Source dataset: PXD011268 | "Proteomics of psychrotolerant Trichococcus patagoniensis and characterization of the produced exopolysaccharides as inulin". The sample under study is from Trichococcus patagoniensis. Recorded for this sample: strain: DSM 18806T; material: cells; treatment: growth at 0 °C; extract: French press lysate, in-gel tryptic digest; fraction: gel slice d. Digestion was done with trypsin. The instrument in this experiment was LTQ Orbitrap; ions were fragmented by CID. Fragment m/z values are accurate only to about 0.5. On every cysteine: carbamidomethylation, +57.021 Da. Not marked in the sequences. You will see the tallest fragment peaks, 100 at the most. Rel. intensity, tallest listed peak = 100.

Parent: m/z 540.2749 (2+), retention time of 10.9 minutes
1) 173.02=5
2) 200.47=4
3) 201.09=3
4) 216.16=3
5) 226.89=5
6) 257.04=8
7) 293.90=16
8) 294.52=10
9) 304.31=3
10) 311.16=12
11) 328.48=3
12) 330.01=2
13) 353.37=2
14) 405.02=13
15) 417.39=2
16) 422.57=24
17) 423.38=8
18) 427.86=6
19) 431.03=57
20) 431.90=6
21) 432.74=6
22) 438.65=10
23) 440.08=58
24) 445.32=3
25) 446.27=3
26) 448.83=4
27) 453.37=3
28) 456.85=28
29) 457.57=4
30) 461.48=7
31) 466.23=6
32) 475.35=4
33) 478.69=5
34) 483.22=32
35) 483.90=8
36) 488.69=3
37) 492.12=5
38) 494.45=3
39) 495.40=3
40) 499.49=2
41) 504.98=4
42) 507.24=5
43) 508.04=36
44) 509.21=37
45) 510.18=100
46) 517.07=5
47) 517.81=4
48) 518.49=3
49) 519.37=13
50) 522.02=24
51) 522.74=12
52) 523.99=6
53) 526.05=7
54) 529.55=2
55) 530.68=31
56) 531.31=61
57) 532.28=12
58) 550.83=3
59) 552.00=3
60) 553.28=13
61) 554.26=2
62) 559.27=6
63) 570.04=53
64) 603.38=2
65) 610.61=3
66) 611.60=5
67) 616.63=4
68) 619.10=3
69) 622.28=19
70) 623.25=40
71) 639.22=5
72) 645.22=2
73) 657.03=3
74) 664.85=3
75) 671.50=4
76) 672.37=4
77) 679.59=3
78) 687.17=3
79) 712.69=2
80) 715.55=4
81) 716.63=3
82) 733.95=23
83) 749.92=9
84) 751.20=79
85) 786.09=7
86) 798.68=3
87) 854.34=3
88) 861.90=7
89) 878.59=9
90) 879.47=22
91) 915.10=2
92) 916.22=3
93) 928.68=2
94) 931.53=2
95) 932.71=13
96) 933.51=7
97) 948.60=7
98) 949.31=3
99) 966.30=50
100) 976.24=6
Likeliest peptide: ISQQLSQ[+0.9840]M[+15.9949]K
Posterior probability: 98%
Modifications: deamidation on Q7 and oxidation on M8; Bond coverage: 6 of 8; Protein: Large ribosomal subunit protein bL35 (rpmI, A0A2T5IR04); Protein's organism: Trichococcus patagoniensis; Measured neutral mass: 1078.535 Da; Stretches of unproven order: S6-Q7, M8-K9
Ions assigned:
- 510.18: y4
- 751.20: y6
- 531.31: p-H2O^2
- 440.08: y7^2 or b4-NH3
- 570.04: b5
- 966.30: y8
- 623.25: y5
- 456.85: b4
- 879.47: y7
- 293.90: y2
- 405.02: y3-H2O
- 553.28: b5-NH3
- 311.16: b3-H2O
- 483.90: y8^2
- 492.12: y4-H2O
- 639.22: b6-H2O
- 173.02: a2
- 916.22: b8-NH3
- 949.31: y8-NH3
- 201.09: b2
- 554.26: b5-NH3 M+1